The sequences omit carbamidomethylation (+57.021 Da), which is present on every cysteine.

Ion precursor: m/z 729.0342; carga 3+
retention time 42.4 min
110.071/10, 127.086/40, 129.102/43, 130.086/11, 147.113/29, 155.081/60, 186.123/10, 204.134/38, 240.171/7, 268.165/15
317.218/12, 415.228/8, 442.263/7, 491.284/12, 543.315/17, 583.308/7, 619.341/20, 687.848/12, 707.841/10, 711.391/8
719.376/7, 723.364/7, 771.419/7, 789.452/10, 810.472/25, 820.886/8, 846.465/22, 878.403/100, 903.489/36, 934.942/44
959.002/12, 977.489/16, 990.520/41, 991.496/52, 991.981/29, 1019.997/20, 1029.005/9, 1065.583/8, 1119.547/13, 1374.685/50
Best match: LMEREERENNLPEDILGK
Probability correct: 90%
Next best: none
Molecular formula: C91H153N27O33S
Precursor error: -1.7 ppm
Bond coverage: 6 of 17
Source protein: Disks large-associated protein 1 (Dlgap1, Q9D415)
Order not shown by the fragments: L1-L11, P12-E13
Fragment ions:
110.071/10 <unknown>, 127.086/40 <unknown>, 129.102/43 <y1-H2O>, 130.086/11 <y1-NH3>, 147.113/29 <y1>, 155.081/60 <unknown>, 186.123/10 <y2-H2O>, 204.134/38 <y2>, 240.171/7 <unknown>, 268.165/15 <unknown>
317.218/12 <y3>, 415.228/8 <unknown>, 442.263/7 <unknown>, 491.284/12 <unknown>, 543.315/17 <unknown>, 583.308/7 <unknown>, 619.341/20 <unknown>, 687.848/12 <unknown>, 707.841/10 <b11++>, 711.391/8 <unknown>
719.376/7 <unknown>, 723.364/7 <prec-NH3+++>, 771.419/7 <y7>, 789.452/10 <unknown>, 810.472/25 <unknown>, 820.886/8 <b13++>, 846.465/22 <unknown>, 878.403/100 <b14++>, 903.489/36 <unknown>, 934.942/44 <b15++>
959.002/12 <unknown>, 977.489/16 <unknown>, 990.520/41 <unknown>, 991.496/52 <unknown>, 991.981/29 <unknown>, 1019.997/20 <b17++>, 1029.005/9 <unknown>, 1065.583/8 <unknown>, 1119.547/13 <unknown>, 1374.685/50 <unknown>
Likely co-fragmented peptide: GPLTDVKVPSAESGGGLQSSAVK (3+), giving 155.081 is b2, 268.165 is b3, 491.284 is y5, 583.308 is b6, 619.341 is y6, 810.472 is b8, 846.465 is y9, 903.489 is y10, 990.520 is y11, 1374.685 is y15

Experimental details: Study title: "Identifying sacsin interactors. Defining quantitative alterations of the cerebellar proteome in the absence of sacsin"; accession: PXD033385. The study's record names Homo sapiens and Mus musculus. Protease for the digest: trypsin. Peptide fragmentation: HCD.